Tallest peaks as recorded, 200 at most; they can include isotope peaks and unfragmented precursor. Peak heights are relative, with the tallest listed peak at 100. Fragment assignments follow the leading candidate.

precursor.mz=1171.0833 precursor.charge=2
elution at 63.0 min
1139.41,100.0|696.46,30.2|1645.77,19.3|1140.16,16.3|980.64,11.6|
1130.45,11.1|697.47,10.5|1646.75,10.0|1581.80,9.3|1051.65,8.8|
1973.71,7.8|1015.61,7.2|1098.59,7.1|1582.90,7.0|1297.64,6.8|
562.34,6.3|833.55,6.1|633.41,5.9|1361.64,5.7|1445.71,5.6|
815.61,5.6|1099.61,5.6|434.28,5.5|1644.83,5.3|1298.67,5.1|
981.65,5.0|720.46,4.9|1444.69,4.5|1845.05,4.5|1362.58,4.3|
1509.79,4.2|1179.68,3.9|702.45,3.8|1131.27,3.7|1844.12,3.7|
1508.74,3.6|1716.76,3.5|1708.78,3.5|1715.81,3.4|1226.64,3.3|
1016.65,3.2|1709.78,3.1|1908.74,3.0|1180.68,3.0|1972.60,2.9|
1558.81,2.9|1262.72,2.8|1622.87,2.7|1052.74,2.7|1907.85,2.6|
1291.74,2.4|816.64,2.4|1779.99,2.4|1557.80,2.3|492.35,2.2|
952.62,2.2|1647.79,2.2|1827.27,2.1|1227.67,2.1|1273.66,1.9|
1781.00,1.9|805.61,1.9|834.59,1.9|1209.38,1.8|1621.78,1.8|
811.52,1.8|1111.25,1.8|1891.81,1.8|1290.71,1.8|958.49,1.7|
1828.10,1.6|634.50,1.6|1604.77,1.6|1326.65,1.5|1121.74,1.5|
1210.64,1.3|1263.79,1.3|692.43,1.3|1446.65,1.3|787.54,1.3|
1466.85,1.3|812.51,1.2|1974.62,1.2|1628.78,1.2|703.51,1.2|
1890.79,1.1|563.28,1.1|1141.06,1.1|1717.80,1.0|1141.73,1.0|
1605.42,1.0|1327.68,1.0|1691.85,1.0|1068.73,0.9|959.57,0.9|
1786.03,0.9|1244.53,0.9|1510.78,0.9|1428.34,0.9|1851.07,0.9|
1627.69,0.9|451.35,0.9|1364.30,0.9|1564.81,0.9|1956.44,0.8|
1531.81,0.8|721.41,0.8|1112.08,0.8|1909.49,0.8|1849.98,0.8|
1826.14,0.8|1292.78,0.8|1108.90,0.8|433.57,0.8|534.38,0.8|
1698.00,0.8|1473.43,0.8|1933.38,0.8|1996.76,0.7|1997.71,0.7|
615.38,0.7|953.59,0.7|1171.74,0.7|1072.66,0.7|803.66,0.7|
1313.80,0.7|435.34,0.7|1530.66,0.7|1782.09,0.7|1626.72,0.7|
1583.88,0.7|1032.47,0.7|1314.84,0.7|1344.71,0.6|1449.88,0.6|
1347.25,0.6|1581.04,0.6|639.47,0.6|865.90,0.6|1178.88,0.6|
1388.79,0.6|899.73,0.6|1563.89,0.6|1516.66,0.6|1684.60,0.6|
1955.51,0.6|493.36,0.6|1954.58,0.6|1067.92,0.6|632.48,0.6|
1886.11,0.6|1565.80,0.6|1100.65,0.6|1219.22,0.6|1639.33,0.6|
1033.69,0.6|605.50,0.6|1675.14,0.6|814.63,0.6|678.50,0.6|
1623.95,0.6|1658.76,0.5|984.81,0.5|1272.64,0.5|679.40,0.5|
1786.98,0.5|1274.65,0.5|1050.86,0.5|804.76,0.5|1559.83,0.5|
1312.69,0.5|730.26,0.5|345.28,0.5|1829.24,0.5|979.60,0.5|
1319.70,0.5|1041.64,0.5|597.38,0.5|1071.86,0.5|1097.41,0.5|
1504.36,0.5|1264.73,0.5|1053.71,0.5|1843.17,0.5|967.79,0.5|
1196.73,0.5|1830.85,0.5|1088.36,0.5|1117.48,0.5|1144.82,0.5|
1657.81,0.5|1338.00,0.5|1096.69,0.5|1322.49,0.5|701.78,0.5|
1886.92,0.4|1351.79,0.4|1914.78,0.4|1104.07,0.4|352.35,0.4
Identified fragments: 492.35 is y4 | 696.46 is y6 +GF | 1015.61 is y9 +GFD | 1361.64 is y12 +AQM(+15.99) | 1508.74 is y13 +F | 1708.78 is y15 +SL | 1779.99 is y16 +A | 1907.85 is y17 +Q | 434.28 is b1 +(+304.21)-E | 562.34 is b2 +Q | 633.41 is b3 +A | 720.46 is b4 +S | 833.55 is b5 +L | 980.64 is b6 +F | 1051.65 is b7 +A | 1179.68 is b8 +Q | 1645.77 is b12 | 702.45 is b4-H2O | 815.61 is b5-H2O | 952.62 is a6 | 435.34 is b1 13C | 493.36 is y4 13C | 563.28 is b2 13C | 634.50 is b3 13C | 697.47 is y6 13C | 721.41 is b4 13C | 834.59 is b5 13C | 981.65 is b6 13C | 1016.65 is y9 13C | 1052.74 is b7 13C | 1180.68 is b8 13C | 1362.58 is y12 13C | 1509.79 is y13 13C | 1646.75 is b12 13C | 1709.78 is y15 13C | 1781.00 is y16 13C | 1908.74 is y17 13C
Likeliest peptide: (+304.21)-EQASLFAQM(+15.99)GFDGFFLGR
Certainty: 99%
Mods: an iTRAQ 8-plex tag on the N-terminus and oxidation on M9; Molecular formula: C100[13C]7H157N26[15N]O30S; Precursor mass error: +0.2 ppm; Bonds covered: 11 of 17; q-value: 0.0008; Protein match: Alpha-mannosidase (Man2b1, F7FG85); Location: 214-231; Order not shown by the fragments: G10-D12, G13-F14, F15-R18

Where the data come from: Sample source (organism): Rattus rattus. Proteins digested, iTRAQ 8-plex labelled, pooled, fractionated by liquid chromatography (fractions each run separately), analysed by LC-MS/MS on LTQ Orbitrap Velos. Sample conditions: material: INS-1E insulinoma cells; strain: INS-1E. Protein digestion was performed with trypsin. Acquisition: CID on LTQ Orbitrap Velos. MS2 resolution: low (0.5 m/z tolerance).